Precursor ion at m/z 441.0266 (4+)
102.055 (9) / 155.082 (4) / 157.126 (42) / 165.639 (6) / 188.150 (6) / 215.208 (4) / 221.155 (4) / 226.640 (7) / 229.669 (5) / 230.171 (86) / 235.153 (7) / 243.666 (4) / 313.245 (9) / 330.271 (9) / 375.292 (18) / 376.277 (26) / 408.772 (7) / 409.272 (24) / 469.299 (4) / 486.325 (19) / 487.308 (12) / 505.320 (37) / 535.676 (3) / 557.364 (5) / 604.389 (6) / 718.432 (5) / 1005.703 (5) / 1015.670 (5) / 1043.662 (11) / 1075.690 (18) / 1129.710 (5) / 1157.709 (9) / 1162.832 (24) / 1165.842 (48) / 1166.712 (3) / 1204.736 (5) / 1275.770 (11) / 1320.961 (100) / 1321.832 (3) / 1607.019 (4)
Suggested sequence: [TMT6plex]-KQAEK[TMT6plex]NVEK[TMT6plex] (likely) or K[TMT6plex]QAEK[TMT6plex]NVEK[TMT6plex] (unlikely)
These differ only in where the modification sits.
Organism: Homo sapiens; Neutral mass: 1760.077 Da
Annotated peaks (best match): 102.055 is imm. E | 230.171 is tag ion | 235.153 is b2-NH3^2+ | 243.666 is b2^2+ | 330.271 is a1 | 376.277 is y1 | 469.299 is b2-NH3 | 486.325 is b2 | 487.308 is y2-H2O | 505.320 is y2 | 557.364 is b3 | 604.389 is y3 | 718.432 is y4 | 1015.670 is a5 | 1043.662 is b5 | 1075.690 is y5 | 1129.710 is a6 | 1157.709 is b6 | 1204.736 is y6 | 1275.770 is y7

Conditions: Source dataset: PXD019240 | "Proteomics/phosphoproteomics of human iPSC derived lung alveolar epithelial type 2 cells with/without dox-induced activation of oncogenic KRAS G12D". Species of origin: Homo sapiens. The sample: strain: iPSC line with NKX2-1 GFP and SFTPC tdTomato reporters; material: iPSC-derived alveolar epithelial type 2 cells; genotype: doxycycline-inducible KRAS G12D in AAVS1; extract: whole proteome; tmt mix: doxycycline vs vehicle. Cleavage enzyme: trypsin. Mass spectrometer used: Q Exactive HF-X. Fragment m/z values are singly charged equivalents where a charge could be assigned, and as recorded otherwise.